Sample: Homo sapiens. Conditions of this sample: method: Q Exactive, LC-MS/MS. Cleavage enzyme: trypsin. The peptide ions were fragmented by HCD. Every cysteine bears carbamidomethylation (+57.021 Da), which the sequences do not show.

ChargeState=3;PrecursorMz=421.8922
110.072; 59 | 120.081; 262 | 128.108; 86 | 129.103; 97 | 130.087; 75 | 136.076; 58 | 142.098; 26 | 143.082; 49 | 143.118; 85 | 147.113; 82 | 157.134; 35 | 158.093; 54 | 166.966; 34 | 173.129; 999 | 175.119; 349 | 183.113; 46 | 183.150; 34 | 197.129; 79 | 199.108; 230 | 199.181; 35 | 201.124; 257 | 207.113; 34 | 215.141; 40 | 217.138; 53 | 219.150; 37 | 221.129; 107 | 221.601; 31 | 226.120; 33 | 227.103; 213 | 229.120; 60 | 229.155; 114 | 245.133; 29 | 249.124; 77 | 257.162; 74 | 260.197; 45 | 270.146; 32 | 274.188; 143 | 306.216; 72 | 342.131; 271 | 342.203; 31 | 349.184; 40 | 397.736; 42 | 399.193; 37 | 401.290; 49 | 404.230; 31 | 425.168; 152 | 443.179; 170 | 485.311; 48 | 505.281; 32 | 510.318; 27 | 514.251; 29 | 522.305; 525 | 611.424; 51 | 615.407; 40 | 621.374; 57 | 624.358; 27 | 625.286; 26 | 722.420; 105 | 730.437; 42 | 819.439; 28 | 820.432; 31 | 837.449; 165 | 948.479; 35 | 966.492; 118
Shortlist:
1) SIPEDTVTFVR (almost certain)
Chemical formula: C56H90N14O19 | Calculated monoisotopic mass: 1262.6507 Da
Peak labels:
110.072; 59 <none> | 120.081; 262 <F immonium> | 128.108; 86 <none> | 129.103; 97 <none> | 130.087; 75 <none> | 136.076; 58 <none> | 142.098; 26 <none> | 143.082; 49 <none> | 143.118; 85 <none> | 147.113; 82 <none> | 157.134; 35 <none> | 158.093; 54 <y1-NH3> | 166.966; 34 <none> | 173.129; 999 <a2> | 175.119; 349 <y1> | 183.113; 46 <b2-H2O> | 183.150; 34 <none> | 197.129; 79 <none> | 199.108; 230 <PE-CO internal> | 199.181; 35 <none> | 201.124; 257 <b2> | 207.113; 34 <none> | 215.141; 40 <none> | 217.138; 53 <none> | 219.150; 37 <none> | 221.129; 107 <TF-CO internal> | 221.601; 31 <none> | 226.120; 33 <none> | 227.103; 213 <PE internal> | 229.120; 60 <none> | 229.155; 114 <none> | 245.133; 29 <none> | 249.124; 77 <TF internal> | 257.162; 74 <y2-NH3> | 260.197; 45 <none> | 270.146; 32 <none> | 274.188; 143 <y2> | 306.216; 72 <none> | 342.131; 271 <PED internal> | 342.203; 31 <none> | 349.184; 40 <none> | 397.736; 42 <none> | 399.193; 37 <none> | 401.290; 49 <none> | 404.230; 31 <y3-NH3> | 425.168; 152 <none> | 443.179; 170 <PEDT internal> | 485.311; 48 <none> | 505.281; 32 <y4-NH3> | 510.318; 27 <none> | 514.251; 29 <none> | 522.305; 525 <y4> | 611.424; 51 <none> | 615.407; 40 <none> | 621.374; 57 <y5> | 624.358; 27 <none> | 625.286; 26 <b6-H2O> | 722.420; 105 <y6> | 730.437; 42 <none> | 819.439; 28 <y7-H2O> | 820.432; 31 <none> | 837.449; 165 <y7> | 948.479; 35 <y8-H2O> | 966.492; 118 <y8>